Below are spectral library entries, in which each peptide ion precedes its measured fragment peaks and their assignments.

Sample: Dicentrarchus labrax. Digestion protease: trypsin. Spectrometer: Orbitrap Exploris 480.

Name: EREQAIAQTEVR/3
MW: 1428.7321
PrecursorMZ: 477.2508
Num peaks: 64
120.0808 163
129.1022 999
129.1136 66 imm R
130.0867 120
133.0607 87
136.0755 306
143.1176 282
147.1123 259
171.1129 111
175.1192 334 y1
185.1649 140
187.1068 71
215.1389 320
240.1352 157
243.1349 66
248.1612 67
249.1270 70
257.1593 92 y2-NH3
258.1452 129
274.1879 113 y2
307.6652 65 y5-H2O 2+
343.1702 81
350.1943 79
359.2404 121
371.2419 78
391.2257 89
403.2268 71 y3
455.6809 92
468.2387 94
486.2668 166 y4-H2O
487.3012 239
504.2739 232 y4
506.2821 77
543.2493 96 b4
548.9767 178
554.6495 67
585.3391 72
586.3027 128
591.6624 167
600.3866 93
614.2886 471 b5
615.2996 199 y5-NH3
632.3364 216 y5
659.3534 72
685.3780 92
686.3691 78
699.3847 72
700.3687 101
702.9058 65
703.3785 421 y6
703.9072 99
704.3661 178
705.3604 79
709.4044 78
727.3787 149 b6
758.4174 64
758.9191 86
767.4242 145
768.4173 98
780.4352 125
781.4465 270
798.4186 73 b7
842.3815 69
844.4479 68
Confidence in the match: 0.99

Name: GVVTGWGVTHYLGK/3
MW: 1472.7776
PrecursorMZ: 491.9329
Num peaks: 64
120.0808 616
128.1073 51
129.1022 923 a2
130.0863 82 y1-NH3
132.0806 58
136.0757 999 imm Y
147.1128 167 y1
157.0971 235 b2
159.0916 305 imm W
173.0554 58
173.1289 113
175.1192 145
187.1079 108 y2-NH3
201.1236 98
204.1344 129 y2
215.1026 220
216.1125 95
226.1182 75
239.1139 95
244.1048 71
246.1810 56
256.1667 48 b3
283.1442 475
286.6688 244
287.1353 49
289.1547 71
294.1809 100
300.1378 197
301.1332 62
311.1392 124
317.2174 97 y3
321.1114 52
322.1875 109
328.1881 71
337.1926 295
358.1824 46
360.1955 57
378.1655 76
392.1406 70
402.1772 97 internal THY
418.7243 159
420.9942 77
435.2699 309
437.7438 50 y8 2+
463.2010 47
464.2021 55
480.2796 84 y4
483.2523 77
522.2704 61 y9-NH3 2+
530.7834 82 y9 2+
558.2648 56
559.2933 116 y10 2+
572.3315 316
609.8167 116 y11 2+
617.3422 72 y5
673.3780 724
693.3444 46
709.3711 100
710.3727 254
718.3896 160 y6
836.4424 201
874.4782 313 y8
876.4703 48
1117.5767 79 y10
Confidence in the match: 0.99

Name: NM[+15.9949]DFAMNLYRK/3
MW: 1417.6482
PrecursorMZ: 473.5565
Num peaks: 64
120.0809 653 imm F
129.1023 999 y1-H2O
130.0656 276
130.0862 294 y1-NH3
136.0758 462 imm Y
139.0506 52
147.1129 549 y1
155.0817 86
157.0969 174
159.0922 174
170.0923 83
175.1189 284
178.0532 325
181.0610 169
185.0905 65
191.1189 76
198.0873 91 b2-CH4SO
207.1128 72
219.1139 67
228.1705 63
235.1080 291
237.0507 179
242.1133 73
246.1817 299
253.1665 223
262.0866 61 b2
263.1029 118
270.1935 129
275.2078 192
288.2022 72
312.1799 57
313.1874 54
334.1404 52 internal DFA
338.1818 67
347.2077 51 y5 2+
389.2522 131
412.7273 138 y6 2+
435.2048 52
440.8733 152
448.2475 158 y7 2+
466.2773 273 y3
476.2819 190
497.1661 71
509.3084 57
512.2959 98
521.7796 239 y8 2+
563.3146 182
565.3096 52
571.3482 97
579.3812 141
579.7946 54
580.3591 85
605.3433 173
659.3621 108
672.3841 151
676.3713 266 y5-NH3
693.4050 250 y5
700.3778 814
749.3990 53
771.4529 157
799.4473 227
824.4448 133 y6
836.4240 65
895.4891 106 y7
Confidence in the match: 0.99

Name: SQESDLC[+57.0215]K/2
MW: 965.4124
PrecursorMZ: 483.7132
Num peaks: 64
126.0546 24
129.1023 109 y1-H2O
130.0862 87 y1-NH3
133.0428 110 imm C(cam)
147.1128 187 y1
154.0498 20
164.0344 69
171.0761 50
181.0608 390
188.1027 77 a2
198.0872 58 b2-H2O
199.0712 169 b2-NH3
213.0865 21
216.0978 802 b2
234.1448 22
241.0815 77
253.0865 18
258.1095 18 internal QE
272.1067 20
274.1220 55 internal LC[+57.0215]
289.1328 78 y2-H2O
290.1173 38 y2-NH3
300.1179 22
307.1434 631 y2
309.1393 17
310.1030 18
314.0977 49 internal ESD-H2O
316.1511 33 internal SDL
328.1138 65 b3-NH3
332.1089 104 internal ESD
345.1397 68 b3
399.1864 33
408.2147 42
417.1990 43
420.2274 291 y3
425.1289 28
427.1805 42
431.1927 157 y7-H2O 2+
438.2304 61
440.1961 18 y7 2+
442.6752 21
443.1347 54
445.1940 53 internal ESDL
448.1850 21
451.6809 164
456.2667 44
457.6896 20
462.2162 24
466.1887 27
475.1995 31 p-NH3 2+
476.1833 17 internal SDLC[+57.0215]
512.1597 18
530.1721 17 b5-NH3
535.2551 127 y4
556.2281 31
587.2173 19
604.2757 19 y5-H2O
605.2134 36
622.2864 483 y5
660.3157 18
733.3188 261 y6-H2O
751.3290 999 y6
844.3493 47
862.3612 405 y7-NH3
Confidence in the match: 0.99